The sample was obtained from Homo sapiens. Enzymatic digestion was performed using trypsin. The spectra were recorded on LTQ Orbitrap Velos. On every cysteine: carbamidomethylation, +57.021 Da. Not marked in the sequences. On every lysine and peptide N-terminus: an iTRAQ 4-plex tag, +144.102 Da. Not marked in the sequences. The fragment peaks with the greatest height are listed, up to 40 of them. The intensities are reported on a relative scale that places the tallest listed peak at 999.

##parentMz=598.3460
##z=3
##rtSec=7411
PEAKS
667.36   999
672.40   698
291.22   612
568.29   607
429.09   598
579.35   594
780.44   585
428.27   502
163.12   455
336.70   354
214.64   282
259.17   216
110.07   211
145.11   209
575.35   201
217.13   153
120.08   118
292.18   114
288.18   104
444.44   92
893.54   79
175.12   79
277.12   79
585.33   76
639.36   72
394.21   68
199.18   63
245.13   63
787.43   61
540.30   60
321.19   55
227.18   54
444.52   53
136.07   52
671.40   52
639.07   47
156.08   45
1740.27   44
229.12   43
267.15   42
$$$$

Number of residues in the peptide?
Length: 12 residues.

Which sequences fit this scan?
FFEVILIDPFHK
Certainty: very strong, 99%

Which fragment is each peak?
110.07 is immonium H; 120.08 is immonium F; 145.11 is intact tag; 199.18 is int(IL-CO); 214.64 is y2++; 217.13 is int(PF-CO); 227.18 is int(IL); 229.12 is int(EV); 245.13 is int(PF); 277.12 is int(FE); 288.18 is y3++; 291.22 is y1+; 292.18 is b1+; 336.70 is y4++; 394.21 is y5++; 428.27 is y2+; 540.30 is a3+; 568.29 is b3+; 575.35 is y3+; 639.36 is a4+; 667.36 is b4+; 672.40 is y4+; 780.44 is b5+